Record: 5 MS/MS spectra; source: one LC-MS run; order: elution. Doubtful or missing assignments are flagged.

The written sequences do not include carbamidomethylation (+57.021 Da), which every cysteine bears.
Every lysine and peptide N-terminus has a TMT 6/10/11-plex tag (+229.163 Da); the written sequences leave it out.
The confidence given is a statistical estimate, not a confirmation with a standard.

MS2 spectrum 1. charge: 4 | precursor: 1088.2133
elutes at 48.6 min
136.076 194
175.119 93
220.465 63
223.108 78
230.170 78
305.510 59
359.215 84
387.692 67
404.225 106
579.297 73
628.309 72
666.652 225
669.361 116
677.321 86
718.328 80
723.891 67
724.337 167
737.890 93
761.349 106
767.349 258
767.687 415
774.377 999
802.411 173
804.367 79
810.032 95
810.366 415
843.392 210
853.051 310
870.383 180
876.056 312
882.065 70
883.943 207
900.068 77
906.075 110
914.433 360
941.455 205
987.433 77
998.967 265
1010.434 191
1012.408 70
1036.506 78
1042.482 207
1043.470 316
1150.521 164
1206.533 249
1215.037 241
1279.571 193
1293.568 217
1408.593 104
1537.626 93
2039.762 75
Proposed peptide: EYGSQEGKHEYDDSSEEQSAEDSYEAS(+79.97)PGSETQR, confident
PTMs: phosphorylation on S27 | Molecular formula: C170[13C]8H264N45[15N]2O78P | Theoretical neutral mass: 4348.8083 Da | Species: Mus musculus | Measured neutral mass: 4348.824 Da | Residues the ladder does not order: Y2-G3, S4-K8, A20-E25, A26-S27, G29-E31, T32-Q33
Ion assignments:
m/z 175.119: y(1)
m/z 404.225: y(3)
m/z 677.321: y(6)
m/z 774.377: y(7)
m/z 387.692: y(7)^2+
m/z 1012.408: y(9)
m/z 359.215: b(1)
m/z 579.297: b(3)
m/z 669.361: b(8)^2+
m/z 737.890: b(9)^2+
m/z 802.411: b(10)^2+
m/z 883.943: b(11)^2+
m/z 941.455: b(12)^2+
m/z 998.967: b(13)^2+
m/z 1042.482: b(14)^2+
m/z 724.337: b(15)^3+
m/z 1150.521: b(16)^2+
m/z 767.349: b(16)^3+
m/z 1215.037: b(17)^2+
m/z 810.366: b(17)^3+
m/z 853.051: b(18)^3+
m/z 882.065: b(19)^3+
m/z 843.392: y(8)-98
m/z 914.433: y(9)-98
m/z 1043.470: y(10)-98
m/z 1206.533: y(11)-98
m/z 1293.568: y(12)-98
m/z 1408.593: y(13)-98
m/z 1537.626: y(14)-98
m/z 136.076: Y immonium
m/z 230.170: tag ion
m/z 767.687: b(16)^3+ isotope

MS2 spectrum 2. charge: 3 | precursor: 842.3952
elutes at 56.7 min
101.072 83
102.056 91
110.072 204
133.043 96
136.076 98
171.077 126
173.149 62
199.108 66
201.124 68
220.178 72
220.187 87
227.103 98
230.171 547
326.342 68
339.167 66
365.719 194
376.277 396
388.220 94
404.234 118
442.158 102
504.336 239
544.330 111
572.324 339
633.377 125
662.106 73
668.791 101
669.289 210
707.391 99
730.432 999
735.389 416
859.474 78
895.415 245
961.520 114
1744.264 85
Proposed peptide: SSPAYCTS(+79.97)SSDITEPEQK, unlikely / SSPAYCTSS(+79.97)SDITEPEQK, unlikely / SSPAYCTSSS(+79.97)DITEPEQK, unlikely / SSPAYCT(+79.97)SSSDITEPEQK, unlikely
Species: Mus musculus | Measured neutral mass: 2524.164 Da
Ion assignments (top candidate):
m/z 376.277: y(1)
m/z 504.336: y(2)
m/z 633.377: y(3)
m/z 730.432: y(4)
m/z 365.719: y(4)^2+
m/z 859.474: y(5)
m/z 404.234: b(2)
m/z 572.324: b(4)
m/z 735.389: b(5)
m/z 895.415: b(6)
m/z 544.330: a(4)
m/z 707.391: a(5)
m/z 199.108: EP-28 internal
m/z 227.103: EP internal
m/z 101.072: Q immonium
m/z 102.056: E immonium
m/z 133.043: C(cam) immonium
m/z 136.076: Y immonium
m/z 230.171: tag ion

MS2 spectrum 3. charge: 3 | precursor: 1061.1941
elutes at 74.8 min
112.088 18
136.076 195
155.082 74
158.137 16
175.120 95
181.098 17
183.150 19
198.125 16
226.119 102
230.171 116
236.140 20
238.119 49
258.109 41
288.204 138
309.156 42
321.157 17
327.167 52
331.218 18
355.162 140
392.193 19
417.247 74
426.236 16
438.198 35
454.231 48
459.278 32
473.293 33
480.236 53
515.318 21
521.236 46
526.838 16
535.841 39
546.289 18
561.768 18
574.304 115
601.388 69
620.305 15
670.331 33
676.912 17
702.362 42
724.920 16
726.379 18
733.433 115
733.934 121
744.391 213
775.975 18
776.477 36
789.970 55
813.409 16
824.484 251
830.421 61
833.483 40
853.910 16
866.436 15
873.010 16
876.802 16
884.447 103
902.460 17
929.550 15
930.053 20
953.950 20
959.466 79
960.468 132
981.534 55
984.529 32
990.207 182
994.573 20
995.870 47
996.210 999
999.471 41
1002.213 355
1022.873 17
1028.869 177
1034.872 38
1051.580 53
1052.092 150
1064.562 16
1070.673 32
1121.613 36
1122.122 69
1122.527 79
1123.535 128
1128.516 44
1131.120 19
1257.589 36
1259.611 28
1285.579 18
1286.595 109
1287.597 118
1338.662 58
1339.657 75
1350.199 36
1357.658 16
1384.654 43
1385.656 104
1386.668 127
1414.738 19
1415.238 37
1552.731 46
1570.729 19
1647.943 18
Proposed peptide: ERPKTPPSNLS(+79.97)PIEDAS(+79.97)PTEELR, confident
PTMs: phosphorylation on S11 and phosphorylation on S17 | Molecular formula: C125[13C]8H221N33[15N]2O50P2 | Theoretical neutral mass: 3180.5511 Da | Species: Mus musculus | Measured neutral mass: 3180.560 Da | Residues the ladder does not order: E1-R2, P3-T5, P6-N9, S11-S17, P18-T19
Ion assignments:
m/z 175.120: y(1)
m/z 288.204: y(2)
m/z 417.247: y(3)
m/z 546.289: y(4)
m/z 744.391: y(6)
m/z 515.318: b(2)
m/z 1070.673: b(5)
m/z 535.841: b(5)^2+
m/z 733.433: b(9)^2+
m/z 789.970: b(10)^2+
m/z 726.379: y(6)-18
m/z 813.409: y(7)-98
m/z 884.447: y(8)-98
m/z 999.471: y(9)-98
m/z 1128.516: y(10)-98
m/z 1338.662: y(12)-98
m/z 526.838: b(5)-18^2+
m/z 724.920: b(9)-17^2+
m/z 824.484: b(11)-98^2+
m/z 873.010: b(12)-98^2+
m/z 929.550: b(13)-98^2+
m/z 1051.580: b(15)-98^2+
m/z 1259.611: b(18)-17^2+
m/z 331.218: a(1)
m/z 112.088: R-17 immonium
m/z 230.171: tag ion
m/z 733.934: b(9)^2+ isotope
m/z 930.053: b(13)-98^2+ isotope
m/z 1339.657: y(12)-98 isotope

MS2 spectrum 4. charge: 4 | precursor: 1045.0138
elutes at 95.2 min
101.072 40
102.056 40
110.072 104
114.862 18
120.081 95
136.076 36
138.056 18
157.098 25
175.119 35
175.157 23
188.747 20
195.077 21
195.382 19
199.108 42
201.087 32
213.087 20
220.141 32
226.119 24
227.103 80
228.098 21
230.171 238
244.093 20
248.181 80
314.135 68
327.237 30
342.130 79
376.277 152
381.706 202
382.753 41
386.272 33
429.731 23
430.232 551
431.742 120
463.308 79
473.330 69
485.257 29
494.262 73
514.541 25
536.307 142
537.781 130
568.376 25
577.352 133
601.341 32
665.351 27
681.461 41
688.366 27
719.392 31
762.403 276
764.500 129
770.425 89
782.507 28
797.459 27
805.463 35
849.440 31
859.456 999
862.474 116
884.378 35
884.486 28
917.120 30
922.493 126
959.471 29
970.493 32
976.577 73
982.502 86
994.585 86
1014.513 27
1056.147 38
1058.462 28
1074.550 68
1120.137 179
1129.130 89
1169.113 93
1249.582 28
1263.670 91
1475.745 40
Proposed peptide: RLS(+79.97)LT(+79.97)PDPEKGEPPALDPESQGGEAQPPECK, probable
PTMs: phosphorylation on S3 and phosphorylation on T5 | Molecular formula: C165[13C]12H287N42[15N]3O64P2S | Theoretical neutral mass: 4176.0096 Da | Species: Mus musculus | Measured neutral mass: 4176.026 Da | Residues the ladder does not order: L2-Q21, G22-A25
Ion assignments:
m/z 376.277: y(1)
m/z 536.307: y(2)
m/z 665.351: y(3)
m/z 762.403: y(4)
m/z 381.706: y(4)^2+
m/z 859.456: y(5)
m/z 430.232: y(5)^2+
m/z 494.262: y(6)^2+
m/z 386.272: b(1)
m/z 959.471: b(21)^3+
m/z 970.493: y(6)-17
m/z 485.257: y(6)-18^2+
m/z 568.376: b(3)-98
m/z 681.461: b(4)-98
m/z 862.474: b(5)-98
m/z 431.742: b(5)-98^2+
m/z 1074.550: b(7)-98
m/z 537.781: b(7)-98^2+
m/z 922.493: b(12)-98^2+
m/z 1169.113: b(17)-98^2+
m/z 199.108: PE-28 internal
m/z 201.087: EA internal
m/z 213.087: PD internal
m/z 226.119: QP internal
m/z 227.103: PE internal
m/z 244.093: GGE internal
m/z 314.135: PES internal
m/z 342.130: DPE internal
m/z 770.425: PEKGE internal
m/z 101.072: Q immonium
m/z 102.056: E immonium
m/z 230.171: tag ion

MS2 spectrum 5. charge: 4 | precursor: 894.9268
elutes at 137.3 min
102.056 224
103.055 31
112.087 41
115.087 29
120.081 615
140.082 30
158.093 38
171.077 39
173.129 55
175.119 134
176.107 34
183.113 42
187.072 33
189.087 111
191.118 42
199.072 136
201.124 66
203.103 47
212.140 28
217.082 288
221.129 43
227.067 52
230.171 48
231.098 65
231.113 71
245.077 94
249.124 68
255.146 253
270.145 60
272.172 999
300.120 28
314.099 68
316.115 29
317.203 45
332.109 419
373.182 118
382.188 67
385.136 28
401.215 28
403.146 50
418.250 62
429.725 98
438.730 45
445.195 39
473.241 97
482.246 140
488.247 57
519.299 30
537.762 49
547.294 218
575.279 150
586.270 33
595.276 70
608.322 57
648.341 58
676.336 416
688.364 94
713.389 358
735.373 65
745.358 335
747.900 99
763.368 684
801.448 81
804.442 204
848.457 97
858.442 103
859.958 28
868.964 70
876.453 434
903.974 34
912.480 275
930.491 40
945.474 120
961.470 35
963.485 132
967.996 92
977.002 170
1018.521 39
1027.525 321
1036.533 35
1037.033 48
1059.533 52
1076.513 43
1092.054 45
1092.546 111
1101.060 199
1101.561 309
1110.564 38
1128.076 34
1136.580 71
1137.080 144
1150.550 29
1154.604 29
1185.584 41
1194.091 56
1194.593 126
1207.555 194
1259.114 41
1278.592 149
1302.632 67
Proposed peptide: STEESLSEDAFTESELS(+79.97)PIREELLSSEPR, confident
PTMs: phosphorylation on S17 | Molecular formula: C145[13C]4H240N36[15N]O62P | Theoretical neutral mass: 3575.6607 Da | Species: Mus musculus | Measured neutral mass: 3575.678 Da | Residues the ladder does not order: E8-D9, T12-E13, S14-S17, P18-I19
Ion assignments:
m/z 175.119: y(1)
m/z 272.172: y(2)
m/z 401.215: y(3)
m/z 488.247: y(4)
m/z 575.279: y(5)
m/z 688.364: y(6)
m/z 801.448: y(7)
m/z 930.491: y(8)
m/z 1059.533: y(9)
m/z 608.322: y(10)^2+
m/z 713.389: y(12)^2+
m/z 961.470: y(16)^2+
m/z 1076.513: y(18)^2+
m/z 317.203: b(1)
m/z 418.250: b(2)
m/z 547.294: b(3)
m/z 676.336: b(4)
m/z 763.368: b(5)
m/z 876.453: b(6)
m/z 963.485: b(7)
m/z 1207.555: b(9)
m/z 1278.592: b(10)
m/z 158.093: y(1)-17
m/z 255.146: y(2)-17
m/z 912.480: y(8)-18
m/z 747.900: y(13)-98^2+
m/z 804.442: y(14)-98^2+
m/z 868.964: y(15)-98^2+
m/z 977.002: y(17)-98^2+
m/z 1027.525: y(18)-98^2+
m/z 1101.060: y(19)-98^2+
m/z 1136.580: y(20)-98^2+
m/z 1194.091: y(21)-98^2+
m/z 745.358: b(5)-18
m/z 858.442: b(6)-18
m/z 945.474: b(7)-18
m/z 519.299: a(3)
m/z 648.341: a(4)
m/z 735.373: a(5)
m/z 848.457: a(6)
m/z 173.129: SL-28 internal
m/z 183.113: SL-18 internal
m/z 187.072: DA internal
m/z 189.087: ES-28 internal
m/z 199.072: ES-18 internal
m/z 201.124: SL internal
m/z 203.103: TE-28 internal
m/z 217.082: ES internal
m/z 221.129: FT-28 internal
m/z 227.067: ED-18 internal
m/z 231.098: TE internal
m/z 231.113: FT-18 internal
m/z 245.077: ED internal
m/z 249.124: FT internal
m/z 314.099: SED-18 internal
m/z 316.115: EDA internal
m/z 332.109: SED internal
m/z 403.146: SEDA internal
m/z 445.195: LSED internal
m/z 102.056: E immonium
m/z 112.087: R-17 immonium
m/z 120.081: F immonium
m/z 230.171: tag ion
m/z 1101.561: y(19)-98^2+ isotope
m/z 1137.080: y(20)-98^2+ isotope
m/z 1194.593: y(21)-98^2+ isotope

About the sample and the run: The sample comes from Mus musculus. Phosphoproteomics of mouse models of neurodegeneration (CK-p25, 5XFAD, Tau P301S) in hippocampus and cortex, compared with wild-type or control mice. TMT-multiplexed peptides were enriched for phosphotyrosine, MAPK/CDK substrate motifs or global phosphopeptides. Sample details: method: TMT labelled, phosphopeptide enrichment, LC-MS/MS. Protease used: trypsin. MS/MS fragmentation: HCD.